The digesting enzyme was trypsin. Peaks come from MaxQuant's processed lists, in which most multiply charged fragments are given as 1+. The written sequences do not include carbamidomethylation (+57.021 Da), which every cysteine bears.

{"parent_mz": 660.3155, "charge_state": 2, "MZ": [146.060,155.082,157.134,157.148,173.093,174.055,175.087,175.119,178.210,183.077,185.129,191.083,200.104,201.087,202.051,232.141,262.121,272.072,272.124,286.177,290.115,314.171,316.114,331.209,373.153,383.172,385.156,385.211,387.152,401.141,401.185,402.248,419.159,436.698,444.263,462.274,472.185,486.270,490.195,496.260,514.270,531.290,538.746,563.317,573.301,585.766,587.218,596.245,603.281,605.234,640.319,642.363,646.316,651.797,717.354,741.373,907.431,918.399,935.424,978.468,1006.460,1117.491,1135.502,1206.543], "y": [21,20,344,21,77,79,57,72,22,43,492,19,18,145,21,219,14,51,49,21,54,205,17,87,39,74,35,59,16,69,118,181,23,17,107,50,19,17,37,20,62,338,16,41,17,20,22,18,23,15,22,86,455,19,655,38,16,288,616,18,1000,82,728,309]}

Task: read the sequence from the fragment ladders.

Precursor m/z = 660.3155, charge = 2+, neutral mass = 1318.616 Da.

In the y series, reading runs from the C-terminus and begins at water plus a proton (19.018):
y1 175.119: +156.101 = R
y2 232.141: +57.022 = G
y3 331.209: +99.068 = V
y4 402.248: +71.039 = A
y5 531.290: +129.042 = E
y6 646.316: +115.026 = D
y7 717.354: +71.038 = A
y(n) 935.424: +218.070 = a gap (could be A + M(+15.99), or M + S, in either order)
y(n) 1006.460: +71.036 = A
y(n) 1135.502: +129.042 = E
y(n) 1206.543: +71.041 = A
Subtracting the last y ion from MH+: 113.08 = L/I

b series, read from the N-terminus, beginning at a proton (1.007):
b2 185.129: +184.122 = a gap (could be A + L/I, in either order)
b3 314.171: +129.042 = E
b4 385.211: +71.040 = A
b(n) 603.281: +218.070 = a gap (could be A + M(+15.99), or M + S, in either order)

From these steps alone: LAEA<gap 218.070>ADEAVGR. I and L are not distinguished.

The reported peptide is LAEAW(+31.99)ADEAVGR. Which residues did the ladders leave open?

The gap of 218.070 is W(+31.99), calculated 218.069.
Total: 1318.615 Da calculated, 1318.616 Da from the precursor.

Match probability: 90%
Interpreted peaks: 175.119 is y1+; 232.141 is y2+; 331.209 is y3+; 402.248 is y4+; 531.290 is y5+; 646.316 is y6+; 717.354 is y7+; 935.424 is y8+; 1006.460 is y9+; 1135.502 is y10+; 1206.543 is y11+; 185.129 is b2+; 314.171 is b3+; 385.211 is b4+; 603.281 is b5+; 1117.491 is y10-H2O+; 157.134 is a2+; 286.177 is a3+; 651.797 is precursor-NH3++; 173.093 is internal-AE-CO; 183.077 is internal-AE-H2O; 201.087 is internal-AE; 262.121 is internal-AW(+31.99)-CO; 272.124 is internal-AEA; 290.115 is internal-AW(+31.99); 316.114 is internal-ADE; 387.152 is internal-ADEA; 419.159 is internal-EAW(+31.99); 490.195 is internal-AEAW(+31.99)